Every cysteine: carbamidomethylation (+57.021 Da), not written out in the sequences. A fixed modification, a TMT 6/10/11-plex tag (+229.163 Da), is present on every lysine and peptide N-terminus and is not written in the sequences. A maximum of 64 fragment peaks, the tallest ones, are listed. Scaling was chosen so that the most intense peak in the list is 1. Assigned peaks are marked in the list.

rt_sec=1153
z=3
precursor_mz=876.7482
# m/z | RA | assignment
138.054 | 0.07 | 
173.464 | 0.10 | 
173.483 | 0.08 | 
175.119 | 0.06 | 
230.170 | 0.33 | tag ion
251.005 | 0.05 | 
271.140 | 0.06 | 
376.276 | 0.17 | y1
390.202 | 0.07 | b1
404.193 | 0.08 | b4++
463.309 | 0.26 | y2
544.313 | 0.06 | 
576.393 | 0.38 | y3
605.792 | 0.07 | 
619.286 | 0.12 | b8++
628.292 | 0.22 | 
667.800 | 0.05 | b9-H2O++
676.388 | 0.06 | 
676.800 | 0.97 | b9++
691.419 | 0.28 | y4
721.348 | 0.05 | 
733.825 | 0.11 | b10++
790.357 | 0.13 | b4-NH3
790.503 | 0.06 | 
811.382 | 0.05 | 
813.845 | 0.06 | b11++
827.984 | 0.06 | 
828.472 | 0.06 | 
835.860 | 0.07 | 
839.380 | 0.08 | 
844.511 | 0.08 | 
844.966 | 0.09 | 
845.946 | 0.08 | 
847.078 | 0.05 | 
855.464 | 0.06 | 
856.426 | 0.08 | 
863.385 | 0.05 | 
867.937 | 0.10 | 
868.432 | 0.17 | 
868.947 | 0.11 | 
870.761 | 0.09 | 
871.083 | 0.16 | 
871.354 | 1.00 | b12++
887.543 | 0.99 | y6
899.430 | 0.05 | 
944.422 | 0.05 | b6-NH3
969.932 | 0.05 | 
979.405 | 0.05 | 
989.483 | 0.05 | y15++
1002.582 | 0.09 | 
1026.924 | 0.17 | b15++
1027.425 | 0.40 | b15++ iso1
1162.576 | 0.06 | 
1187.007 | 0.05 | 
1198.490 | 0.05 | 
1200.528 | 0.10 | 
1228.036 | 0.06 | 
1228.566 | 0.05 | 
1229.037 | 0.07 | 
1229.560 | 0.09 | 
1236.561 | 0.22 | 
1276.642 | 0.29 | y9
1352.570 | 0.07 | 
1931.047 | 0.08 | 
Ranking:
1. CTCRPGFEN(+0.98)NCDPVDISK 99%
Molecular formula: C103[13C]8H176N28[15N]2O37S3; Matched intensity: 63%; Cleavages seen: 12 of 17; From protein: Pherophorin domain-containing protein (CHLRE_02g095150v5, A0A2K3E1Y4); Position in protein: 242-259; Measured neutral mass: 2627.223 Da

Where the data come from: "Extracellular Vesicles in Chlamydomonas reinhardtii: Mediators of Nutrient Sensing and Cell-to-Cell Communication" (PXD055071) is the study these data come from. Origin (species): Chlamydomonas reinhardtii. Sample conditions: material: extracellular vesicles from culture medium. Proteolysis: trypsin. For these measurements the instrument was Orbitrap Fusion and fragmentation was done by HCD.